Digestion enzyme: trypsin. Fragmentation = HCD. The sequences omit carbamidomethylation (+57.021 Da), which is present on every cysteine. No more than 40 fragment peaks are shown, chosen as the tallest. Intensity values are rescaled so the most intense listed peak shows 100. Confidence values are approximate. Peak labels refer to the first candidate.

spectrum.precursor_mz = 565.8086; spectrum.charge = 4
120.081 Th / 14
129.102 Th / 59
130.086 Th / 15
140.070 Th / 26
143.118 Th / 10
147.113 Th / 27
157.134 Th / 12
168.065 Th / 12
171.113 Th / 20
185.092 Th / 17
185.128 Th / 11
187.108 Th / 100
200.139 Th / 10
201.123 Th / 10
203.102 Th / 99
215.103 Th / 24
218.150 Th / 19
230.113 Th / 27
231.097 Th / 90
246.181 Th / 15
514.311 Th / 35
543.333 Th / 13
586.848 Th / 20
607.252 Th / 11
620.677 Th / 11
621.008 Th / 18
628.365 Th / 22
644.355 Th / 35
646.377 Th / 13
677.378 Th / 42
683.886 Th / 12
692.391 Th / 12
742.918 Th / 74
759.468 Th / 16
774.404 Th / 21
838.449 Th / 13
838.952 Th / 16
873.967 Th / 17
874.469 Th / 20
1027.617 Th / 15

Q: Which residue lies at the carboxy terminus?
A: Lysine [K].

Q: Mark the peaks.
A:
147.113,y1 +K
218.150,y2 +A
646.377,y6
759.468,y7 +L
543.333,y10²⁺ +PTK
586.848,y11²⁺ +S
774.404,y14²⁺ +DME
838.449,y15²⁺ +K
873.967,y16²⁺ +A
620.677,y17³⁺ +L
644.355,y18³⁺ +A
677.378,y19³⁺ +V
231.097,b2 +TE
129.102,y1-H2O
130.086,y1-NH3
200.139,y2-H2O
201.123,y2-NH3
628.365,y6-H2O
203.102,a2
143.118,internal VA-CO
157.134,internal AL-CO
171.113,internal VA
185.092,internal SP
185.128,internal AL
187.108,internal DV-CO
215.103,internal DV
621.008,y17³⁺ isotope
838.952,y15²⁺ isotope
874.469,y16²⁺ isotope

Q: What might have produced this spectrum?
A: TEVALAKDMESPTKLDVTLAK (confident, 99%)

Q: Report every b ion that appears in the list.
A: b2.